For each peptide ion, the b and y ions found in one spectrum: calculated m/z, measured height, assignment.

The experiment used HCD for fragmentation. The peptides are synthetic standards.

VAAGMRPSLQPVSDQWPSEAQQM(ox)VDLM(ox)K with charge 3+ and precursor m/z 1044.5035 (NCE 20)
147.113	86	y1
171.113	30	b2
242.150	23	b3
294.148	158	y2
407.232	127	y3
506.274	37	b10^2
522.259	288	y4
554.800	79	b11^2
586.313	148	b6
604.334	81	b12^2
621.328	78	y5
647.850	42	b13^2
704.826	999	y12^2
768.363	83	y6
769.393	312	b15^2
770.398	301	b8
797.866	242	y13^2
862.433	742	b16^2
883.482	93	b9
896.422	95	y7
910.959	77	b17^2
954.475	37	b18^2
962.924	42	y16^2
1011.540	653	b10
1024.480	203	y8
1054.515	61	b20^2
1060.985	169	y18^2
1095.517	190	y9
1207.662	148	b12
1224.560	37	y10
1294.694	49	b13
1311.592	64	y11
1408.645	818	y12
1537.779	123	b15
1594.724	67	y13
1723.858	177	b16

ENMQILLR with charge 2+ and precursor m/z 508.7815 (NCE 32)
175.119	386	y1
244.093	301	b2
288.203	428	y2
321.719	10	y5^2
375.133	72	b3
387.239	34	y6^2
401.287	888	y3
444.260	5	y7^2
503.192	20	b4
514.371	999	y4
616.276	14	b5
642.430	713	y5
773.470	525	y6
887.513	47	y7

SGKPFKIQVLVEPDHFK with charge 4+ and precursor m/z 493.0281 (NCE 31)
137.081	28	b3^2
147.113	337	y1
216.124	91	y3^2
259.142	16	b5^2
273.156	133	b3
294.181	154	y2
322.164	538	y5^2
379.732	41	b7^2
431.240	238	y3
443.761	88	b8^2
493.295	999	b9^2
517.277	96	b5
546.267	164	y4
566.319	248	y14^3
599.371	241	b11^2
643.320	949	y5
645.372	114	b6
663.893	39	b12^2
772.362	204	y6
871.431	184	y7
984.515	50	y8
985.583	62	b9

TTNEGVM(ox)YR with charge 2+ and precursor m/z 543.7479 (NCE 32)
203.103	394	b2
317.146	74	b3
321.157	26	y5^2
338.182	214	y2
442.700	33	y7^2
446.188	48	b4
485.218	400	y3
493.224	23	y8^2
584.286	191	y4
641.308	999	y5
770.350	452	y6
884.393	956	y7
985.441	56	y8

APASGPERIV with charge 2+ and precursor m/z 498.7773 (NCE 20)
118.086	13	y1
169.097	240	b2
231.170	18	y2
240.134	241	b3
327.166	171	b4
335.698	19	y6^2
379.214	19	y7^2
383.696	43	b8^2
384.188	147	b5
387.271	26	y3
414.732	85	y8^2
440.238	299	b9^2
463.259	999	y9^2
516.314	6	y4
610.283	21	b7
613.367	256	y5
670.388	319	y6
757.420	387	y7
766.384	21	b8
828.457	384	y8
879.468	17	b9
925.510	17	y9

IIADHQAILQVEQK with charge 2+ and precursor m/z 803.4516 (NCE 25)
147.113	160	y1
227.175	185	b2
275.171	372	y2
298.213	51	b3
404.214	330	y3
413.239	127	b4
503.282	198	y4
550.298	268	b5
552.314	108	b10^2
597.336	642	y10^2
601.848	49	b11^2
631.341	239	y5
654.849	256	y11^2
666.370	76	b12^2
678.357	346	b6
690.367	999	y12^2
730.399	54	b13^2
744.425	470	y6
746.910	265	y13^2
749.394	356	b7
857.509	186	y7
862.478	517	b8
928.546	432	y8
975.562	326	b9
1056.605	392	y9
1103.621	362	b10
1193.664	170	y10
1202.689	356	b11
1308.691	115	y11
1331.732	488	b12
1379.728	228	y12
1459.790	141	b13

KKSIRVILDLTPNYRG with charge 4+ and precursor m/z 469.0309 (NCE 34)
129.102	335	b2^2
232.140	19	y2
257.197	35	b2
303.653	416	y5^2
351.897	8	b9^3
354.177	21	y6^2
395.204	120	y3
413.287	55	b7^2
423.275	10	b11^3
469.829	65	b8^2
509.247	342	y4
527.343	706	b9^2
583.885	362	b10^2
606.299	999	y5
634.408	49	b11^2
707.347	12	y6
825.567	20	b7
938.651	15	b8
1053.678	137	b9
1166.762	9	b10

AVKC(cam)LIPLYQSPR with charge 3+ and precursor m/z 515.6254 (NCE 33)
171.113	36	b2
175.119	27	y1
272.172	47	y2
286.665	16	b5^2
299.208	17	b3
325.666	25	y5^2
359.204	150	y3
391.733	35	b7^2
430.735	281	y7^2
459.238	97	b4
487.262	242	y4
572.323	352	b5
650.326	706	y5
685.407	149	b6
687.882	16	y11^2
763.410	254	y6
782.459	20	b7
860.462	999	y7
895.543	37	b8

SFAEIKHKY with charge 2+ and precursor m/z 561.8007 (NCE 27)
182.081	77	y1
235.108	531	b2
306.145	214	b3
310.176	269	y2
344.711	16	y5^2
409.232	45	y6^2
435.187	243	b4
444.751	517	y7^2
447.235	309	y3
471.264	999	b8^2
518.285	195	y8^2
548.271	100	b5
575.330	214	y4
676.366	16	b6
688.414	243	y5
813.425	39	b7
817.457	268	y6
888.494	803	y7
941.520	31	b8
1035.562	11	y8

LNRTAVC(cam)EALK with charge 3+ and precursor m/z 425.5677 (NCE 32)
147.113	453	y1
192.621	12	b3^2
228.134	148	b2
243.145	41	b4^2
260.197	324	y2
278.664	45	b5^2
310.657	70	y5^2
331.234	346	y3
360.191	22	y6^2
384.235	155	b3
460.277	306	y4
485.283	178	b4
524.284	101	y9^2
556.320	999	b5
564.795	16	b10^2
581.306	923	y10^2
620.307	868	y5
655.389	274	b6
719.376	186	y6
790.413	41	y7
891.460	20	y8
944.462	27	b8
1015.499	124	b9

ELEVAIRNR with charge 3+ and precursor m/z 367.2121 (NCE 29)
175.119	121	y1
223.135	30	y3^2
243.134	32	b2
279.677	85	y4^2
289.162	43	y2
315.196	666	y5^2
364.730	629	y6^2
429.251	999	y7^2
485.793	82	y8^2
629.384	35	y5

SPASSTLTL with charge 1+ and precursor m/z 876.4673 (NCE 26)
185.092	54	b2
233.150	70	y2
256.129	247	b3
343.161	388	b4
430.193	204	b5
531.241	455	b6
534.313	66	y5
621.345	87	y6
644.325	999	b7
745.373	637	b8
789.435	67	y8

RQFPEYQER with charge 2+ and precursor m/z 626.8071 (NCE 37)
175.119	921	y1
265.148	20	b4^2
285.167	169	b2
304.162	83	y2
329.669	11	b5^2
411.193	95	y6^2
411.201	95	b6^2
432.235	389	b3
484.727	12	y7^2
529.288	28	b4
539.751	22	b8^2
595.283	482	y4
658.331	873	b5
724.326	87	y5
821.379	999	y6
821.394	999	b6
949.453	164	b7
968.447	448	y7
1078.495	221	b8
1096.506	396	y8

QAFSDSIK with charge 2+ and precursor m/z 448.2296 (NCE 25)
147.113	510	y1
200.103	123	b2
260.197	88	y2
347.229	245	y3
348.682	569	y6^2
462.256	275	y4
549.288	999	y5
696.356	610	y6
767.393	117	y7